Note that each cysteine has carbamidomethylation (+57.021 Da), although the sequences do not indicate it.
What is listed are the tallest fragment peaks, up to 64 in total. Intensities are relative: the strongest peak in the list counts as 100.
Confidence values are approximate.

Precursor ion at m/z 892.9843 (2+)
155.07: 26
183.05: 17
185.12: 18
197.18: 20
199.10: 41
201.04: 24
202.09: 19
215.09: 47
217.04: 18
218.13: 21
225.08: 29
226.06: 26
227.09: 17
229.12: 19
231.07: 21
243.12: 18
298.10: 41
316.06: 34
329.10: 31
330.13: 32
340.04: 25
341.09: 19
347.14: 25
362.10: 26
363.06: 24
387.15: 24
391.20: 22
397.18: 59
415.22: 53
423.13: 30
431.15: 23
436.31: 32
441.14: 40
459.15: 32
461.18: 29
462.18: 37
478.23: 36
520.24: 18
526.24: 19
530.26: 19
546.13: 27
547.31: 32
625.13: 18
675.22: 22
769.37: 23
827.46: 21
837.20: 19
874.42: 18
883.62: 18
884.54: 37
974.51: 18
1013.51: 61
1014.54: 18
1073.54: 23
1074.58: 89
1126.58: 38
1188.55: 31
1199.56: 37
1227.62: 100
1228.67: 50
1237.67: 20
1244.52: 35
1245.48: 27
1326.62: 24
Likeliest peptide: ELDTVTLEDIK[Label:13C(6)15N(2)]EHVK[Label:13C(6)15N(2)] [0.99]
Modified residues: a heavy SILAC label on K11 and a heavy SILAC label on K15 | Molecular formula: C65[13C]12H129N15[15N]4O28 | Precursor error: +0.1 ppm | Explained intensity: 35% | Source protein: 26S proteasome non-ATPase regulatory subunit 3 (PSMD3, O43242) | Position in protein: 66-80 | Taxon: Homo sapiens | Measured neutral mass: 1783.954 Da | Stretches of unproven order: E1-L2, D3-T4, E8-D9, I10-K11, H13-V14
Matched peaks: 1227.62: y10 | 1013.51: y8 | 1228.67: y10+i | 215.09: a2 | 441.14: b4-H2O | 1126.58: y9 | 330.13: a3 | 459.15: b4 | 225.08: b2-H2O | 155.07: y1 | 340.04: b3-H2O | 1326.62: y11 | 431.15: a4 | 769.37: y6 | 391.20: y3 | 1237.67: a11 | 530.26: a5 | 243.12: b2 | 520.24: y4 | 1014.54: y8+i

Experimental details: This sample is of Homo sapiens origin. Measured on Orbitrap Fusion. Fragment masses are of low resolution, good to about 0.5 m/z.